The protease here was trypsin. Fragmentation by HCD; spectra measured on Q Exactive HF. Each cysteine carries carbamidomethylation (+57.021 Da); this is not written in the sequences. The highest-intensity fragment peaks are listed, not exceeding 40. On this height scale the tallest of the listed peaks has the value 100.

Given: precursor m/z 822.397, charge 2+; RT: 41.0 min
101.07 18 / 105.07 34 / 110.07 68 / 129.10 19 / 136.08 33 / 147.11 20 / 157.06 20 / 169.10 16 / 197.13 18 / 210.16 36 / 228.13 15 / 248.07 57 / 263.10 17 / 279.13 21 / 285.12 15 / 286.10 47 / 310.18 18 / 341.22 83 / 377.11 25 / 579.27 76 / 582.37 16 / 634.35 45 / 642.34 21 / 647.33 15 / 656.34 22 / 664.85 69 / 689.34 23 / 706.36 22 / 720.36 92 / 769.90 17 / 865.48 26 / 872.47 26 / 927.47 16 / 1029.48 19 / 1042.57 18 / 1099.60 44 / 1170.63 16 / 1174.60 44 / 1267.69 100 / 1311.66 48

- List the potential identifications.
  #1 SCEPAGGLTSLTEPPK (prob. 0.99)

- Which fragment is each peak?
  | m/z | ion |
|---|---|
| 129.10 | y1-H2O+ |
| 147.11 | y1+ |
| 228.13 | int. GGL |
| 248.07 | b2+ |
| 341.22 | y3+ |
| 377.11 | b3+ |
| 634.35 | y13++ |
| 872.47 | y8+ |
| 1042.57 | y10+ |
| 1099.60 | y11+ |
| 1170.63 | y12+ |
| 1267.69 | y13+ |

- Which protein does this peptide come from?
  NADH dehydrogenase [ubiquinone] flavoprotein 2, mitochondrial-like (LOC116296620, A0A6P8HZ06, Actinia tenebrosa), residues 234 to 249.

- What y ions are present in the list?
  y1, y3, y8, y10, y11, y12 and y13.